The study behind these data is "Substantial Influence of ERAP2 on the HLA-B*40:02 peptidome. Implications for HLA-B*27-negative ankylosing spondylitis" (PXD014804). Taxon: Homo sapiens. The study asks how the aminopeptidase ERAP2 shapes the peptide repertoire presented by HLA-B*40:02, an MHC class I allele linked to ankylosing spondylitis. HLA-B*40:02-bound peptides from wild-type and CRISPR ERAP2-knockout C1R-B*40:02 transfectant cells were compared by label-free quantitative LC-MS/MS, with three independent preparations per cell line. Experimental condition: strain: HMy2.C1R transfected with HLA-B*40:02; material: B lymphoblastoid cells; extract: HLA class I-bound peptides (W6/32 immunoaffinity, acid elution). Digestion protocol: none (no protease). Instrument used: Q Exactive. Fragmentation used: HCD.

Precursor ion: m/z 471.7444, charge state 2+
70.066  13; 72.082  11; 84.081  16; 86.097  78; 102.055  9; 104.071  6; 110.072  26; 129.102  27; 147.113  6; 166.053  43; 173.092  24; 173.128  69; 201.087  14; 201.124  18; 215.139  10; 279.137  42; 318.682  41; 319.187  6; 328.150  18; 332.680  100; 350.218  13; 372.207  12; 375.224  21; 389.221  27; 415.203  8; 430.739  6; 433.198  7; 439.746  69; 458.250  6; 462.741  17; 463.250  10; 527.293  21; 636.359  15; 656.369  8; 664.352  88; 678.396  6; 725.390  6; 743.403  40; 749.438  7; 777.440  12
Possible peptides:
1) REIAGHIM(+15.99), probability 90%
Modifications: oxidation on M8
Elemental formula: C39H67N13O12S
Calculated monoisotopic mass: 941.4753 Da
Mass error: -1.1 ppm
Bond coverage: 3 of 7
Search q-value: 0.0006
Protein match: Pumilio homolog 1 (PUM1, Q14671)
Residues: 847-854
Organism: Homo sapiens
Annotation:
166.05	y1
279.14	y2
527.29	b5
664.35	b6
332.68	b6++
777.44	b7
389.22	b7++
215.14	y2-CH4SO
636.36	a6
749.44	a7
439.75	precursor-CH4SO++
462.74	precursor-H2O++
86.10	immonium L/I
102.06	immonium E
110.07	immonium H